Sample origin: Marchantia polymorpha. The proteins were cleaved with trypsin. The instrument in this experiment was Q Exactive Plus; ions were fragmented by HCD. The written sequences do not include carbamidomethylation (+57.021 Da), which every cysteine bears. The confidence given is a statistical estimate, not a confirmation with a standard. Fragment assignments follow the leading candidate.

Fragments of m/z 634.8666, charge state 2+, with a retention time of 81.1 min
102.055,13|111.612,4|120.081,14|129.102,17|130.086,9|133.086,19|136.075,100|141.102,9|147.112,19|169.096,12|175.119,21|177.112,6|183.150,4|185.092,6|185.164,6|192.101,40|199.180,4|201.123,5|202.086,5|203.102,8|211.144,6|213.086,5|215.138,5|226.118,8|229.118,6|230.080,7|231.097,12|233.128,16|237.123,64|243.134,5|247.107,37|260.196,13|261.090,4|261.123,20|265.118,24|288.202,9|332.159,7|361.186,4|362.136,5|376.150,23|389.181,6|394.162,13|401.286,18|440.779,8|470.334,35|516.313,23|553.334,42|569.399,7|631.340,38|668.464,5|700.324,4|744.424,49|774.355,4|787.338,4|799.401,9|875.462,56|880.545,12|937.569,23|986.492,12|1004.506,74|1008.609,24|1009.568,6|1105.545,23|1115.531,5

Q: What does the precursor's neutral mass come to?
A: It comes to 1267.719 Da, via (m/z − 1.00728) × 2.

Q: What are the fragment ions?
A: {"y1-H2O": 129.102, "y1-NH3": 130.086, "Y immonium": 136.075, "y1": 147.112, "internal-PAG": 226.118, "a2": 233.128, "y2": 260.196, "b2": 261.123, "b3": 332.159, "a4": 361.186, "b4": 389.181, "y8²⁺": 440.779, "y4": 470.334, "y11²⁺": 553.334, "y5": 569.399, "y6": 668.464, "b7": 700.324, "b8": 799.401, "y8": 880.545, "y9": 937.569, "y10": 1008.609}

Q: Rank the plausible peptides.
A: YPAGPDVVPLLK - confident, 99%
Likely co-fragmented peptide: YTEMLDDIIR (2+, m/z 634.81): y1 175.119, b2 265.118, y2 288.202, b3 394.162, y3 401.286, y4 516.313, y5 631.340, y6 744.424, y7 875.462, y8 1004.506